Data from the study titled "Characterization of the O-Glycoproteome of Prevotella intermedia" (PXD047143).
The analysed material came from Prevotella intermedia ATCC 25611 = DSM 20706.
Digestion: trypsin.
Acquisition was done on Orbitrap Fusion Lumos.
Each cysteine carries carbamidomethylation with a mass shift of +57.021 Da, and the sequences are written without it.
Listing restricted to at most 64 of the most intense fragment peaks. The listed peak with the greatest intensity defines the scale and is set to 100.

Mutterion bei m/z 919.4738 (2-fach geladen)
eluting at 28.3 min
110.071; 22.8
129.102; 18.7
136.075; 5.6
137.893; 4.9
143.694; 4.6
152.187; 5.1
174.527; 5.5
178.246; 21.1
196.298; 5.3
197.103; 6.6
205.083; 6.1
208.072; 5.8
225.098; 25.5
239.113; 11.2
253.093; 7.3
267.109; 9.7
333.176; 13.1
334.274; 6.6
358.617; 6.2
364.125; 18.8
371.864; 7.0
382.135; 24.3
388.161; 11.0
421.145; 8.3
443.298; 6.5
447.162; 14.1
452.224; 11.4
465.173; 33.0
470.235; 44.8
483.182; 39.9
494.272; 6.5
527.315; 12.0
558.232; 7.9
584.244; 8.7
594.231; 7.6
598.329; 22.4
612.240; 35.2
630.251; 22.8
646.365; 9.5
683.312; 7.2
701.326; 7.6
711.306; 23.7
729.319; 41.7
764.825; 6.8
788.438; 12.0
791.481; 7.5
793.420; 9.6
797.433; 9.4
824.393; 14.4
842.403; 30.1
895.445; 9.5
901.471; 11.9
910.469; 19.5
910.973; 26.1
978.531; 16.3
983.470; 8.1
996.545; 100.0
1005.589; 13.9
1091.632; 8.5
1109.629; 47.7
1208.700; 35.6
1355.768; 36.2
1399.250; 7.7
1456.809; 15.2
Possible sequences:
- EDHTFVLPTSIKHEGK 0.99
Formula: C82H128N22O26
Calculated monoisotopic mass: 1836.9370 Da
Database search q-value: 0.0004
Stretches of unproven order: E1-D2, P8-I11, E14-K16
Peak assignments:
110.071; 22.8 <imm. H>
129.102; 18.7 <y1-H2O>
136.075; 5.6 <?>
137.893; 4.9 <?>
143.694; 4.6 <?>
152.187; 5.1 <?>
174.527; 5.5 <?>
178.246; 21.1 <?>
196.298; 5.3 <?>
197.103; 6.6 <?>
205.083; 6.1 <?>
208.072; 5.8 <?>
225.098; 25.5 <int(DH-CO)>
239.113; 11.2 <int(HT)>
253.093; 7.3 <int(DH)>
267.109; 9.7 <int(HE)>
333.176; 13.1 <y3>
334.274; 6.6 <?>
358.617; 6.2 <?>
364.125; 18.8 <b3-H2O>
371.864; 7.0 <?>
382.135; 24.3 <b3>
388.161; 11.0 <?>
421.145; 8.3 <?>
443.298; 6.5 <?>
447.162; 14.1 <?>
452.224; 11.4 <y4-H2O>
465.173; 33.0 <b4-H2O>
470.235; 44.8 <y4>
483.182; 39.9 <b4>
494.272; 6.5 <?>
527.315; 12.0 <int(PTSIK)>
558.232; 7.9 <?>
584.244; 8.7 <?>
594.231; 7.6 <?>
598.329; 22.4 <y5>
612.240; 35.2 <b5-H2O>
630.251; 22.8 <b5>
646.365; 9.5 <?>
683.312; 7.2 <?>
701.326; 7.6 <a6>
711.306; 23.7 <b6-H2O>
729.319; 41.7 <b6>
764.825; 6.8 <?>
788.438; 12.0 <y14-H2O++>
791.481; 7.5 <?>
793.420; 9.6 <?>
797.433; 9.4 <y14++>
824.393; 14.4 <b7-H2O>
842.403; 30.1 <b7>
895.445; 9.5 <?>
901.471; 11.9 <?>
910.469; 19.5 <parent-H2O++>
910.973; 26.1 <parent-H2O++ isotope>
978.531; 16.3 <y9-H2O>
983.470; 8.1 <?>
996.545; 100.0 <y9>
1005.589; 13.9 <?>
1091.632; 8.5 <?>
1109.629; 47.7 <y10>
1208.700; 35.6 <y11>
1355.768; 36.2 <y12>
1399.250; 7.7 <?>
1456.809; 15.2 <y13>